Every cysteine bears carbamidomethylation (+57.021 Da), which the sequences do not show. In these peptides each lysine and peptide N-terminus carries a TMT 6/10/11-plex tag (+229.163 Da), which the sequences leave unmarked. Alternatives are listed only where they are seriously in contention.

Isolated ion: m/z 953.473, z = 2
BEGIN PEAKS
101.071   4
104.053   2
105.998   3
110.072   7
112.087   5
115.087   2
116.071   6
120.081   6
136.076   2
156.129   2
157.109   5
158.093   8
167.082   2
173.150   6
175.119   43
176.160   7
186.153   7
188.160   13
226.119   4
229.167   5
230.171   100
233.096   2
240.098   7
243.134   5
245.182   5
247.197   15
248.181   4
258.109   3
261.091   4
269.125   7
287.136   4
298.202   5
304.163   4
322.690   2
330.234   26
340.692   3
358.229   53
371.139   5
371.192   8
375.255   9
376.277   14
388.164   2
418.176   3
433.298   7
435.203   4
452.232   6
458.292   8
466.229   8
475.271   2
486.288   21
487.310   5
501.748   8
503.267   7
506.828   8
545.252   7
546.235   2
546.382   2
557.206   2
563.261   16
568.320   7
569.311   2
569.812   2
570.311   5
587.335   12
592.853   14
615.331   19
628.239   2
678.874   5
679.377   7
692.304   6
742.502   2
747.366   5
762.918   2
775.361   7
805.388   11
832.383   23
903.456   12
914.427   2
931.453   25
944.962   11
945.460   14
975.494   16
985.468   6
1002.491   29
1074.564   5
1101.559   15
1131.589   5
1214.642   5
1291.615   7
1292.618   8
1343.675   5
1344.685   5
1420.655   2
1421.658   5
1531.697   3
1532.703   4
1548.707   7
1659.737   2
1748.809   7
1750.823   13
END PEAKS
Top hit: QQECGVAVLEQMER (secure)
Modified residues: only the fixed ones; Formula: C75[13C]4H133N22[15N]O27S2; Matched intensity: 69%; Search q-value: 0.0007; From protein: Evolutionarily conserved signaling intermediate in Toll pathway, mitochondrial (Ecsit, Q9QZH6); Residues: 157-170; Order not fixed by the main ion series: none
Fragment assignments:
230.171 intact tag
358.229 b1
175.119 y1
1002.491 b7
330.234 a1
931.453 b6
832.383 b5
486.288 b2
615.331 b3
563.261 y4
975.494 y8
1101.559 b8
945.460 precursor-17(2+) iso1
903.456 a6
587.335 a3
944.962 precursor-17(2+)
805.388 y6
371.192 internal LEQ
158.093 y1-17
458.292 a2
1292.618 y11 iso1
1548.707 y13
240.098 internal QE-18
545.252 y4-18
1291.615 y11
775.361 b4
985.468 b7-17
692.304 y5
1074.564 y9
1344.685 b10 iso1
1214.642 b9
112.087 imm. R-17
157.109 y1-18
243.134 internal LE
747.366 a4
1131.589 y10
1343.675 b10
287.136 y2-17
304.163 y2
435.203 y3
101.071 imm. Q
1532.703 y13-17 iso1
261.091 internal ME
418.176 y3-17
1531.697 y13-17
258.109 internal QE
1420.655 y12
388.164 internal CGVA
233.096 internal ME-28
546.235 y4-17
914.427 b6-17
104.053 imm. M

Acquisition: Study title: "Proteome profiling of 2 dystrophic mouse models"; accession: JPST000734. The sample was taken from Mus musculus. Sample conditions: strain: C57BL/6 background; material: tibialis anterior muscle; health: mixed: healthy and Duchenne muscular dystrophy models; time: 16 weeks of age; multiplexed genotypes: wild type, mdx, mdx52 (3 mice each); fraction: IEF fraction 35. Peptides were generated by digestion with trypsin. The instrument in this experiment was Q Exactive; ions were fragmented by HCD.